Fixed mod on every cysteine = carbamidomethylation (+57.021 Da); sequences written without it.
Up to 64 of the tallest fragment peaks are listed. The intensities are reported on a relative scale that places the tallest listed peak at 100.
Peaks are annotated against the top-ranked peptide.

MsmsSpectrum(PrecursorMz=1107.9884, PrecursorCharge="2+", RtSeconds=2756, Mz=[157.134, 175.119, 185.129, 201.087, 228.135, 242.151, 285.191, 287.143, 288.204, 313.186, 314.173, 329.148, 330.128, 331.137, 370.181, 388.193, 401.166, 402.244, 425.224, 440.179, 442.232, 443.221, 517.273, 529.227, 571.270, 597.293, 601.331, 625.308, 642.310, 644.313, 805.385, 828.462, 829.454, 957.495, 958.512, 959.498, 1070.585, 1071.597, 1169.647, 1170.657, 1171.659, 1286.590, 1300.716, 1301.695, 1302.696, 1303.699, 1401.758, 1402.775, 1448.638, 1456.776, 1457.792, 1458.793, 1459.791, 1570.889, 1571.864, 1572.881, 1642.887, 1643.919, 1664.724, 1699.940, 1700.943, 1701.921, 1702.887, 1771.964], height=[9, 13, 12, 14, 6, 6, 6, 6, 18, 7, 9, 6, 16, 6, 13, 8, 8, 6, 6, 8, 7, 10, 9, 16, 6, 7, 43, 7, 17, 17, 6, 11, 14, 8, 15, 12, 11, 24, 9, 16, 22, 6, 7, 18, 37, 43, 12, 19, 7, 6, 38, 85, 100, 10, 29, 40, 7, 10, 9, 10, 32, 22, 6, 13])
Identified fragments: 175.119 [y1] | 402.244 [y3] | 517.273 [y4] | 1448.638 [y11] | 1664.724 [y13] | 287.143 [b2] | 388.193 [b3] | 370.181 [b3-H2O]
Interpretation: (ac)-MITYSEYFDDYVEDLNR
ID confidence: very likely, 90%
PTMs: acetylation on the N-terminus | Chemical formula: C99H139N21O35S | Theoretical neutral mass: 2213.9463 Da | Error: +7.2 ppm | Share of listed intensity explained: 7% | Cleavages seen: 7 of 16 | Precursor neutral mass: 2213.962 Da | Stretches of unproven order: M1-I2, S5-E6, Y7-E13, L15-N16

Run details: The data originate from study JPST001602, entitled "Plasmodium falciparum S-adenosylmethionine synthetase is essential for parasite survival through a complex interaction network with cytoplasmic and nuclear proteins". The sample: organism: Plasmodium falciparum; strain: NF54; extract: streptavidin pull-down of biotinylated proteins; method: nanoLC-MS/MS Orbitrap Exploris 480 DDA positive mode. Peptides were produced with trypsin as the protease. Fragmented using HCD.